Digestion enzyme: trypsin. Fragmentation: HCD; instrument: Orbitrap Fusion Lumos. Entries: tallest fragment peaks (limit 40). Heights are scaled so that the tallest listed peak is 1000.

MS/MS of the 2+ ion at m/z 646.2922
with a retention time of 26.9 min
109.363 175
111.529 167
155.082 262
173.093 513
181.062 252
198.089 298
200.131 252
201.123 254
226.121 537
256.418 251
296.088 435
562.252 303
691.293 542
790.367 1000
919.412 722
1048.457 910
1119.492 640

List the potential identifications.
ATAEEVEEEER - 99%

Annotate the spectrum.
562.25: y4, 691.29: y5, 790.37: y6, 919.41: y7, 1048.46: y8, 1119.49: y9, 173.09: b2, 155.08: b2-H2O, 226.12: b3-H2O

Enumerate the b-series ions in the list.
b2.

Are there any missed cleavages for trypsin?
No site was missed.

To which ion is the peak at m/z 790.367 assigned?
The ion y6 accounts for m/z 790.367: the last 6 residues (VEEEER), charge 1+.